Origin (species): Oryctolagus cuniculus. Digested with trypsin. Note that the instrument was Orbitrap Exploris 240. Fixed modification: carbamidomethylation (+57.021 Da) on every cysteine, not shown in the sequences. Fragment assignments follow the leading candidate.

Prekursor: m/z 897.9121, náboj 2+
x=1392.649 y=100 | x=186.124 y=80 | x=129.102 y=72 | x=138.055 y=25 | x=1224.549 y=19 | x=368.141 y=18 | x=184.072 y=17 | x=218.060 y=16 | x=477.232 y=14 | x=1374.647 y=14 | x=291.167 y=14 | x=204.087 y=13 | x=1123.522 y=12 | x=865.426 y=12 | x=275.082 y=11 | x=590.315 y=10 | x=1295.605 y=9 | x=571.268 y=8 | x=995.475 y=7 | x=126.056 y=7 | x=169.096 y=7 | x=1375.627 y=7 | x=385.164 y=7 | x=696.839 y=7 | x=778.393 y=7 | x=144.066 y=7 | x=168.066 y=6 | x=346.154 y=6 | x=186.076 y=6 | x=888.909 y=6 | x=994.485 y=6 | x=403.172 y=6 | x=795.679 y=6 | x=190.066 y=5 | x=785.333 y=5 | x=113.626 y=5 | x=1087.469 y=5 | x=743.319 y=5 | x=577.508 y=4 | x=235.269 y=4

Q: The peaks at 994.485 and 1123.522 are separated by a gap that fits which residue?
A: The spacing of 129.037 matches glutamate (E), whose residue mass is 129.043.

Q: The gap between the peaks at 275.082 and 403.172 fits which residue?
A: Observed difference: 128.090. Matching residue: lysine (K). Residue mass: 128.095.

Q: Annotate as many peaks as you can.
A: y1-H2O 129.102, internal PA 169.096, internal GK 186.124, a2 190.066, b2 218.060, b3 275.082, y3 291.167, internal CGK 346.154, b4-H2O 385.164, b4 403.172, y5 477.232, b6 571.268, y6 590.315, y14(2+) 696.839, y8 778.393, y9 865.426, p-H2O(2+) 888.909, y10 994.485, y11 1123.522, y12 1224.549, y13 1295.605, y14-H2O 1374.647, b14 1375.627, y14 1392.649

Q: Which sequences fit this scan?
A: GCGKPATEESSTLGEGSK [99%]

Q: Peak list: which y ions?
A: y3, y5, y6, y8, y9, y10, y11, y12, y13 and y14.

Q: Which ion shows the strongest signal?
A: The identity of the m/z 1392.649 peak is y14: the last 14 residues (PATEESSTLGEGSK), charge 1+.